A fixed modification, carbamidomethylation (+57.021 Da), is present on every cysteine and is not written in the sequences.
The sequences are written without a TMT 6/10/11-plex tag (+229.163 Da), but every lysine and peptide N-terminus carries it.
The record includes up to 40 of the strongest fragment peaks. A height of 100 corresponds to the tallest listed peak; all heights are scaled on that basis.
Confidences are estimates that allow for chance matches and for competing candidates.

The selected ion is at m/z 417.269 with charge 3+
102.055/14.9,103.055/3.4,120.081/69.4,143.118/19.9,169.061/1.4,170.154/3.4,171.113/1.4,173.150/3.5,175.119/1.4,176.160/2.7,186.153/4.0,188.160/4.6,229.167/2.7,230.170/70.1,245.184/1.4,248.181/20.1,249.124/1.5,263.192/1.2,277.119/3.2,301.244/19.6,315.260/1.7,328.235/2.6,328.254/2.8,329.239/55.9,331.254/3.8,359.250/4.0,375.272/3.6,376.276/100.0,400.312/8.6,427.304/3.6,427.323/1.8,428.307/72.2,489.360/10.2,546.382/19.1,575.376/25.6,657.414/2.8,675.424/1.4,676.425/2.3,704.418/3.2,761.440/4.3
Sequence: VVFEGLK 99%
Elemental formula: C54[13C]8H102N10[15N]2O14; Calculated mass: 1248.7848 Da; Matched intensity: 88%; Protein's organism: Emiliania huxleyi; Order not fixed by the main ion series: none
Labelled peaks: 376.276 = y1, 428.307 = b2, 230.170 = whole tag, 120.081 = immonium F, 329.239 = b1, 575.376 = b3, 143.118 = int GL-CO, 301.244 = a1, 546.382 = y3, 102.055 = immonium E, 489.360 = y2, 400.312 = a2, 761.440 = b5, 359.250 = y1-NH3, 277.119 = int FE, 704.418 = b4, 657.414 = y4-H2O, 676.425 = a4, 249.124 = int FE-CO, 245.184 = y2^2+, 675.424 = y4, 171.113 = int GL

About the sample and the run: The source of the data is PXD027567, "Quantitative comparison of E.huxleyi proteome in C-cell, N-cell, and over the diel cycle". Sample organism: Emiliania huxleyi. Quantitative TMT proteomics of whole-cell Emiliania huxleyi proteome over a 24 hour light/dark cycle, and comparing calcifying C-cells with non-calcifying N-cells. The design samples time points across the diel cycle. Digest: trypsin. The peptide ions were fragmented by HCD; the mass spectrometer was Q Exactive HF.